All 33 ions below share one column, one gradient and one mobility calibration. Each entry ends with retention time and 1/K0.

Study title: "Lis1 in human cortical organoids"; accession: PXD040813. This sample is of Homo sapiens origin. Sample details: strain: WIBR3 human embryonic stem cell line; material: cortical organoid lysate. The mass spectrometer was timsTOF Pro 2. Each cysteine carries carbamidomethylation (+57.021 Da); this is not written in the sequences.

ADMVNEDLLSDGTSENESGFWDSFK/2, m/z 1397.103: 78.8 min, 1/K0 1.314
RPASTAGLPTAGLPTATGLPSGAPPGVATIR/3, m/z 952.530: 62.3 min, 1/K0 0.979
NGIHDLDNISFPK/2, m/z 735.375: 49.3 min, 1/K0 1.005
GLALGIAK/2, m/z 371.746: 33.0 min, 1/K0 0.701
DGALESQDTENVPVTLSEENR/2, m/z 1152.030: 49.8 min, 1/K0 1.163
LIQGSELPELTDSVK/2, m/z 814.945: 55.3 min, 1/K0 1.039
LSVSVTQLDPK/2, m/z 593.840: 45.2 min, 1/K0 0.900
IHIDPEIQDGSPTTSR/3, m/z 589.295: 34.4 min, 1/K0 0.774
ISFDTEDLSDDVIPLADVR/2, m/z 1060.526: 81.5 min, 1/K0 1.131
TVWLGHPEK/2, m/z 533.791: 17.5 min, 1/K0 0.830
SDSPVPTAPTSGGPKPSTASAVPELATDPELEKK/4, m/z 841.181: 49.5 min, 1/K0 1.026
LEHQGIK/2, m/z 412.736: 2.2 min, 1/K0 0.741
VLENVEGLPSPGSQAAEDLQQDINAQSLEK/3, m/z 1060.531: 70.3 min, 1/K0 1.055
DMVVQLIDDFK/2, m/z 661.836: 81.6 min, 1/K0 0.931
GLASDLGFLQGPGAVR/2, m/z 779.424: 65.4 min, 1/K0 0.970
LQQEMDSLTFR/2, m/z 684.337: 45.3 min, 1/K0 0.943
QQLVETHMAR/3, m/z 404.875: 14.3 min, 1/K0 0.719
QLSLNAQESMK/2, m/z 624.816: 29.2 min, 1/K0 0.938
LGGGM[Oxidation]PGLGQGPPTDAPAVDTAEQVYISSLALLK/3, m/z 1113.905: 101.7 min, 1/K0 1.178
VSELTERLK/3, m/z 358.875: 14.9 min, 1/K0 0.685
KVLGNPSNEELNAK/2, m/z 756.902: 17.2 min, 1/K0 0.971
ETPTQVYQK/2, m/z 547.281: 12.4 min, 1/K0 0.841
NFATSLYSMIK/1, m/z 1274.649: 68.2 min, 1/K0 1.542
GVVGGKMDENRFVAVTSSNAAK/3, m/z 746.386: 35.5 min, 1/K0 0.938
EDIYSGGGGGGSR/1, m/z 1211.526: 11.0 min, 1/K0 1.481
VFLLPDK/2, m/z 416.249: 46.3 min, 1/K0 0.732
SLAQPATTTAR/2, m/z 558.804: 12.6 min, 1/K0 0.843
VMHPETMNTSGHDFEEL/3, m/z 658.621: 43.9 min, 1/K0 0.819
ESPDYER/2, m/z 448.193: 5.1 min, 1/K0 0.769
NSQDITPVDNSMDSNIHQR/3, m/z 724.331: 29.7 min, 1/K0 0.889
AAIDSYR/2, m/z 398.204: 11.8 min, 1/K0 0.722
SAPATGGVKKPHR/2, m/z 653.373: 3.4 min, 1/K0 0.946
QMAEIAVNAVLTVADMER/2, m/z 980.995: 89.9 min, 1/K0 1.113